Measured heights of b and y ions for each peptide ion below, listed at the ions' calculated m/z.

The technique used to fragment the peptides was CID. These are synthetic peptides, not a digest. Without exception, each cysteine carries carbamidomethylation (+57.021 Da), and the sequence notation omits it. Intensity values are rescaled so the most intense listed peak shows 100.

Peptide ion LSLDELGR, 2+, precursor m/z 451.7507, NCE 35
#1 789.410/27 = y7
#2 702.378/100 = y6
#3 671.361/4 = b6
#4 589.294/59 = y5
#5 558.277/4 = b5
#6 474.267/21 = y4
#7 429.234/12 = b4
#8 395.209/4 = y7++
#9 351.693/22 = y6++
#10 345.224/15 = y3
#11 314.207/2 = b3
#12 232.140/13 = y2
#13 201.123/32 = b2
#14 175.119/2 = y1

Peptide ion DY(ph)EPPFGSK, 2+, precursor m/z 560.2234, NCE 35
#1 973.334/3 = b8
#2 886.302/2 = b7
#3 829.280/4 = b6
#4 761.383/22 = y7
#5 682.212/1 = b5
#6 632.340/100 = y6
#7 585.159/3 = b4
#8 535.287/9 = y5
#9 502.710/1 = y8++
#10 488.106/69 = b3
#11 438.235/2 = y4
#12 359.064/27 = b2
#13 291.166/5 = y3
#14 234.145/2 = y2

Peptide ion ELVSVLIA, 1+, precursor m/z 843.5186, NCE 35
#1 754.471/100 = b7
#2 641.387/62 = b6
#3 601.392/2 = y6
#4 528.303/14 = b5
#5 502.324/2 = y5
#6 429.234/2 = b4
#7 342.202/1 = b3